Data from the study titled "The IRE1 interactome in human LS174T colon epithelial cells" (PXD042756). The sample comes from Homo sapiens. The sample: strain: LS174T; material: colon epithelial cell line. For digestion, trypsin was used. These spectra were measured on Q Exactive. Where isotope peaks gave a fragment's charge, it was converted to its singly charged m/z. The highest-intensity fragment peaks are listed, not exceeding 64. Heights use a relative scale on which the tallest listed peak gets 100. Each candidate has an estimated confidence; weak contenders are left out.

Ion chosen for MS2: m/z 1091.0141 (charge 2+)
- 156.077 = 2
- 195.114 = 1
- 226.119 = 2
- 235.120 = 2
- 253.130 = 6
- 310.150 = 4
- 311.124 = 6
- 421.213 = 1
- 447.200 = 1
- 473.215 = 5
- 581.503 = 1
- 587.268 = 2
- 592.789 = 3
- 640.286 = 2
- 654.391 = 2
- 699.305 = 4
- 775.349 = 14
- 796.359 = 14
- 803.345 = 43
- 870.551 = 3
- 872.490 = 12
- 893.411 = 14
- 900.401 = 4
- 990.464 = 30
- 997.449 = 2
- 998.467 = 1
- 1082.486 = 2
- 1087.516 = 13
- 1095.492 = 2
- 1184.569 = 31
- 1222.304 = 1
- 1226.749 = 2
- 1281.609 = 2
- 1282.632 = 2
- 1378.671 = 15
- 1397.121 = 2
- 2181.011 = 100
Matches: {"YGPQYGHPPPPPPPPEYGPH": "almost certain, 99%"}
Mods: none; Intensity explained: 89%; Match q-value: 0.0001; Protein match: Heterogeneous nuclear ribonucleoprotein L (HNRNPL, P14866); Location: 359-378; Measured neutral mass: 2180.014 Da
Peak assignments:
156.077: y1
195.114: internal-PP
226.119: internal-PQ
235.120: y2-H2O
253.130: y2
310.150: y3
473.215: y4
592.789: y11^2
699.305: y6
775.349: a7
796.359: y7
803.345: b7
893.411: y8
900.401: b8
990.464: y9
997.449: b9
1082.486: precursor-NH3^2
1087.516: y10
1184.569: y11
1281.609: y12
1378.671: y13
2181.011: precursor